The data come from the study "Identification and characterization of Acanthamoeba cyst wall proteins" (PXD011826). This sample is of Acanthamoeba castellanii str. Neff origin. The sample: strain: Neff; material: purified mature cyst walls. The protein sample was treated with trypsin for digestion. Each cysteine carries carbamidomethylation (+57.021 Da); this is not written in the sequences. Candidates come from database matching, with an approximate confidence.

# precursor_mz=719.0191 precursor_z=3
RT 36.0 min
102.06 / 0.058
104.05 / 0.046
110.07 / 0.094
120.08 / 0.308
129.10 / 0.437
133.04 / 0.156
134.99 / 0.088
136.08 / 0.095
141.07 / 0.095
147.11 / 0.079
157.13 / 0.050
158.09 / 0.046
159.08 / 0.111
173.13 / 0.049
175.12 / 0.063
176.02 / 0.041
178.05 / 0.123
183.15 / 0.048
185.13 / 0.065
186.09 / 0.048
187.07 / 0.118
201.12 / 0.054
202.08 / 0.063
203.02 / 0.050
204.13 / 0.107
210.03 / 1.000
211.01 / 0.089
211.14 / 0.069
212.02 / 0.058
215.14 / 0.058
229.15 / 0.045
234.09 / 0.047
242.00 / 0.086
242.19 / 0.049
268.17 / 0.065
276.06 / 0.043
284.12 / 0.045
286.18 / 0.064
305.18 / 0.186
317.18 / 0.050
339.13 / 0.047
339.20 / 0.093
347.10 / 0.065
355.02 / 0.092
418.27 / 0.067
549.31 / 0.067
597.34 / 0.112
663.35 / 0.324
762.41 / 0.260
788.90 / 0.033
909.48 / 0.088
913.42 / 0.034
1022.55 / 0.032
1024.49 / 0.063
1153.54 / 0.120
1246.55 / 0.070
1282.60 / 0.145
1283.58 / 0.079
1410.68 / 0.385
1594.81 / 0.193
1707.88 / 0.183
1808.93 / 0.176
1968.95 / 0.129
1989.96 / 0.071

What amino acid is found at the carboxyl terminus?
K = lysine.

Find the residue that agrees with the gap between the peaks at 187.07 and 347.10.
A difference of 160.03 is observed; it matches cysteine (C) with carbamidomethylation, residue mass 160.03.

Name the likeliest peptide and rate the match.
ADCTLALKEEDFVNMLTGK
Estimated confidence: 0.99
Alternative assignments: none in contention

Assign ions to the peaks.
[(102.06, "E immonium"), (104.05, "M immonium"), (120.08, "F immonium"), (129.10, "y1-H2O"), (133.04, "C(cam) immonium"), (147.11, "y1"), (157.13, "int. LA-CO"), (159.08, "a2"), (185.13, "int. LA"), (187.07, "b2"), (201.12, "y4-NH3++"), (204.13, "y2"), (215.14, "int. TL"), (242.19, "int. LK"), (268.17, "int. TLA-H2O"), (276.06, "int. DC"), (286.18, "int. TLA"), (305.18, "y3"), (347.10, "b3"), (418.27, "y4"), (549.31, "y5"), (663.35, "y6"), (762.41, "y7"), (788.90, "y14-H2O++"), (909.48, "y8"), (1024.49, "y9"), (1153.54, "y10"), (1246.55, "b11"), (1282.60, "y11"), (1410.68, "y12"), (1594.81, "y14"), (1707.88, "y15"), (1808.93, "y16"), (1968.95, "y17")]